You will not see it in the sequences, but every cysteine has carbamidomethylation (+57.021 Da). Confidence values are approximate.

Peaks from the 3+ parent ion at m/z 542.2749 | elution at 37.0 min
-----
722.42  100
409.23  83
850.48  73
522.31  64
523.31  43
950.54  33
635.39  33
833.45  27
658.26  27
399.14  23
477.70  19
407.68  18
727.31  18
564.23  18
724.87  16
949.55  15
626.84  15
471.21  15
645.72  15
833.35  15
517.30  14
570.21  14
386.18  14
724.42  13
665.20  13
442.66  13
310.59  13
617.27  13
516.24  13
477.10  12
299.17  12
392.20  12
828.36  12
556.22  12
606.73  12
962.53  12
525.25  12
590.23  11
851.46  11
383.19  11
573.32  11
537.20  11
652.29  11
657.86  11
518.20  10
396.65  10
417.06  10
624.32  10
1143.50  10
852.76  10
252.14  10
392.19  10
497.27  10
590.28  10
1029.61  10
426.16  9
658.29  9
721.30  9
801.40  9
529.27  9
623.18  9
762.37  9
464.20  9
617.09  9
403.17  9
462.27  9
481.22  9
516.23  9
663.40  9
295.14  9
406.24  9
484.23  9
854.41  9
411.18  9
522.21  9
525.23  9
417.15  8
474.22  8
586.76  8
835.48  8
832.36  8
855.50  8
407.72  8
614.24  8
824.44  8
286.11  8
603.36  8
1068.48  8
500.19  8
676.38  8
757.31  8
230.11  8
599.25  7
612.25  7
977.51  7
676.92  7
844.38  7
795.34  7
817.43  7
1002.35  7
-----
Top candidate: SATDSVDVQSILPHR
Estimated confidence: 0.90
Modifications: none; Calculated mass: 1623.8216 Da; Error: -11.5 ppm; Matched intensity: 33%; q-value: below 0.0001; Observed mass: 1623.803 Da; Order not shown by the fragments: S1-D7, P13-R15
Assignments: 722.42 y6, 409.23 y3, 850.48 y7, 522.31 y4, 635.39 y5, 833.45 y7-17, 658.26 b7-18, 724.87 y13-18^2+, 949.55 y8, 392.20 y3-17, 573.32 y10-18^2+, 295.14 y2-17

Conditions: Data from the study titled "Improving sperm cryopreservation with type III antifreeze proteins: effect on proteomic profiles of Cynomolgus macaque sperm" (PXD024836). Conditions of this sample: organism: Macaca fascicularis; material: sperm. Enzyme used for proteolysis: trypsin. Measured on timsTOF Pro.